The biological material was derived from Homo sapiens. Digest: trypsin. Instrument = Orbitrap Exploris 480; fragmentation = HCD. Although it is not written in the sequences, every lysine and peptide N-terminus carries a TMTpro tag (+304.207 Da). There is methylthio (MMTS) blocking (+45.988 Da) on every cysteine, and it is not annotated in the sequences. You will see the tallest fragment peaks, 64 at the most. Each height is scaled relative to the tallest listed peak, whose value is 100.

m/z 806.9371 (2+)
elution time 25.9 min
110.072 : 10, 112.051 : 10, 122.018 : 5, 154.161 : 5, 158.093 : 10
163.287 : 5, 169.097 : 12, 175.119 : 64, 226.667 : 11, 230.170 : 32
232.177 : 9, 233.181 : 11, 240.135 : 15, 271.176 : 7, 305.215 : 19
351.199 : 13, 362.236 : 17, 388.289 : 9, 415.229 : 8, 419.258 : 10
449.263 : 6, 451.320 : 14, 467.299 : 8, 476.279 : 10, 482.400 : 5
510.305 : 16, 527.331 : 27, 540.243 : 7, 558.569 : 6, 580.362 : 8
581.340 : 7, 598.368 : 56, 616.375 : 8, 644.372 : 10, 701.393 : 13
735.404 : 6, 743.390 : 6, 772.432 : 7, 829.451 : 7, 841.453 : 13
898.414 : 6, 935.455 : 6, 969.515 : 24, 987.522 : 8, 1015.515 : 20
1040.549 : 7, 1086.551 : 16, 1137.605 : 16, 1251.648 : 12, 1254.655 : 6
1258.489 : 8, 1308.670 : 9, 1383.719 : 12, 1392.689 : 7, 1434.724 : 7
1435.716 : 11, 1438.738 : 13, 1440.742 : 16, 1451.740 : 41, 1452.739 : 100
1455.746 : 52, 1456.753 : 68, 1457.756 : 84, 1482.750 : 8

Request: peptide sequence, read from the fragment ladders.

With m/z 806.9371 and charge 2+, the precursor has a neutral mass of 1611.860 Da.

The y-ion series, read from the C-terminus, with a start of 19.018 (water plus a proton):
y1 175.119: +156.101 = R
y ion 527.331: +352.212 = a stretch of undetermined residues
y ion 598.368: +71.037 = A
y ion 841.453: +243.085 = a mass that would fit D + Q, or E + N, or G + W
y ion 969.515: +128.062 = a mass that would fit Q, or A + G
y ion 1040.549: +71.034 = A
y ion 1137.605: +97.056 = P
y ion 1251.648: +114.043 = a mass that would fit N, or G + G
How far from the last y ion to MH+? 361.22 = G with the terminal +304.21

b series, read from the N-terminus, beginning at a proton (1.007):
b1 362.236: +361.229 = G with the terminal +304.21
b2 419.258: +57.022 = G
b3 476.279: +57.021 = G
b5 644.372: +168.093 = a mass that would fit A + P
b6 701.393: +57.021 = G
b7 772.432: +71.039 = A
b8 829.451: +57.019 = G
b ion 1015.515: +186.064 = a mass that would fit W, or A + D, or E + G
b ion 1086.551: +71.036 = A
b ion 1254.655: +168.104 = a mass that would fit A + P
MH+ minus water minus the last b ion: 340.20 = a stretch of undetermined residues

From b 1254.655, y 175.119 and the neutral mass: 184.10 = a mass that would fit P + S

Together the steps give GGGPAGAG(186.064 Da)A(168.104 Da)(184.10 Da)R, with each open stretch written as its mass.

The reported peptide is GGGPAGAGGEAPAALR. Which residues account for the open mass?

- GE: calculated 186.064, observed 186.064
- PA: calculated 168.090, observed 168.104
- AL: calculated 184.121, observed 184.10
The peptide's calculated mass is 1611.865 Da.

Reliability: secure
Fragment annotation: 175.119 [y1], 527.331 [y5], 598.368 [y6], 841.453 [y9], 969.515 [y11], 1040.549 [y12], 1137.605 [y13], 1251.648 [y15], 362.236 [b1], 419.258 [b2], 476.279 [b3], 644.372 [b5], 701.393 [b6], 772.432 [b7], 829.451 [b8], 1015.515 [b10], 1086.551 [b11], 1254.655 [b13], 158.093 [y1-NH3], 271.176 [y2-NH3], 510.305 [y5-NH3], 581.340 [y6-NH3], 616.375 [a5], 987.522 [a10], 240.135 [int(APA)], 305.215 [intact tag]